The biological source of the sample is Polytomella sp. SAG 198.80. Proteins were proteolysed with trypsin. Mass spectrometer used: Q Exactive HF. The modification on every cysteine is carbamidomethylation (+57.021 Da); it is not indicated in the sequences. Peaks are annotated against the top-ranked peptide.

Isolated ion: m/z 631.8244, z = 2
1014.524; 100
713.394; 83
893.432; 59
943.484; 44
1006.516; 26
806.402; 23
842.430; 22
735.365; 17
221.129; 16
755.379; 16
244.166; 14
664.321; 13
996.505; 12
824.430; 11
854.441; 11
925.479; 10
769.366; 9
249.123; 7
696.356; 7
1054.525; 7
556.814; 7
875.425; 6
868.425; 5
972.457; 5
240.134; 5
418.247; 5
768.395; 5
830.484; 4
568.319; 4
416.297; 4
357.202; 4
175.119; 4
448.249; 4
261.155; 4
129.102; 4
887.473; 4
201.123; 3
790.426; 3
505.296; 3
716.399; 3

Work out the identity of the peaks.
175.119: y1 +R | 713.394: y6 | 357.202: y6^2 | 842.430: y7 +E | 943.484: y8 +T | 1014.524: y9 +A | 249.123: b2 +TF | 824.430: y7-H2O | 925.479: y8-H2O | 996.505: y9-H2O | 221.129: a2

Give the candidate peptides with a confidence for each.
1. TFATEPQEIAR (confidence 0.99)
Apparently also in the isolation window: GTVLSAASESVSR, charge 2, m/z 632.33; its peaks: 448.249: y4 | 664.321: y6 | 735.365: y7 | 806.402: y8 | 893.432: y9 | 1006.516: y10